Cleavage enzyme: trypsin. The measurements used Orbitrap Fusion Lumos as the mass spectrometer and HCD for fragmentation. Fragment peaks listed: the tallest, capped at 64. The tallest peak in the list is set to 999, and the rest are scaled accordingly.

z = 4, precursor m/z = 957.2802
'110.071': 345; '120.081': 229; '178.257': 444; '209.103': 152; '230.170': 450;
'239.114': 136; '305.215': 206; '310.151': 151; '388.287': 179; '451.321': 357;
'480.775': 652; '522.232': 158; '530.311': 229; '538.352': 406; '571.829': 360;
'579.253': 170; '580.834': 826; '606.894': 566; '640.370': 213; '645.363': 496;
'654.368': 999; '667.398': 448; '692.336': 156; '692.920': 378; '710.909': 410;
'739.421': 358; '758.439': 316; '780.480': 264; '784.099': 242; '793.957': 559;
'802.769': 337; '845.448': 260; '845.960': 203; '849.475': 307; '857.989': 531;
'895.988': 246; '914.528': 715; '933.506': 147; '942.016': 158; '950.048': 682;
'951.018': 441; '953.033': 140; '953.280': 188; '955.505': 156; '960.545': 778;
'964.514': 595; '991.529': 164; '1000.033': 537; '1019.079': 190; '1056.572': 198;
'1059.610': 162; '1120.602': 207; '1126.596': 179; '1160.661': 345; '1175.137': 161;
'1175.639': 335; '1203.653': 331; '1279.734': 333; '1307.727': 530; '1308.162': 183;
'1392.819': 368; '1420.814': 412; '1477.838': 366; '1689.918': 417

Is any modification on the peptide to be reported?
Yes, as follows: a TMTpro tag on the N-terminus, a TMTpro tag on K23 and a TMTpro tag on K27.

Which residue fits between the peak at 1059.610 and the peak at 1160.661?
Subtraction gives 101.051, which matches the residue mass of threonine (T) (101.048).

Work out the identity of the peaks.
110.071 = imm. H, 120.081 = imm. F, 209.103 = int(HA), 239.114 = int(TH), 305.215 = whole tag, 310.151 = int(THA), 451.321 = y(1), 480.775 = b(6)^2, 522.232 = int(PDTHA), 530.311 = b(7)^2, 538.352 = y(2), 571.829 = b(8)-18^2, 580.834 = b(8)^2, 606.894 = y(5)^2, 645.363 = b(9)-18^2, 654.368 = b(9)^2, 667.398 = y(3), 692.920 = y(7)^2, 710.909 = b(10)^2, 739.421 = b(11)^2, 758.439 = y(8)^2, 780.480 = y(4), 793.957 = y(9)^2, 802.769 = y(17)^3, 849.475 = y(10)-17^2, 857.989 = y(10)^2, 895.988 = b(14)^2, 914.528 = y(11)^2, 950.048 = y(12)^2, 953.033 = p-17^4, 953.280 = p-17^4 iso1, 955.505 = b(15)-18^2, 960.545 = b(6), 964.514 = b(15)^2, 991.529 = b(16)-17^2, 1000.033 = b(16)^2, 1056.572 = b(17)^2, 1059.610 = b(7), 1120.602 = b(18)^2, 1160.661 = b(8), 1175.137 = y(16)^2, 1175.639 = y(16)^2 iso1, 1203.653 = y(17)^2, 1279.734 = a(9), 1307.727 = b(9), 1392.819 = a(10), 1420.814 = b(10), 1477.838 = b(11), 1689.918 = b(13)

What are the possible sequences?
(+304.21)-RLAAEDVTFIGPDTHAIQAMGDK(+304.21)IESK(+304.21)
Confidence in the match: confident, 99%

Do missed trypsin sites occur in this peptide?
2 left uncut: after R1 and K23.

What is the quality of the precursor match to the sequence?
The deviation from the calculated m/z of 957.2802 is 0.0 ppm.

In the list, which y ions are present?
y1, y2, y3, y4, y5, y7, y8, y9, y10, y11, y12, y16 and y17.

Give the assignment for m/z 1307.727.
Assignment for m/z 1307.727: b(9), i.e. the first 9 residues (RLAAEDVTF), charge 1+.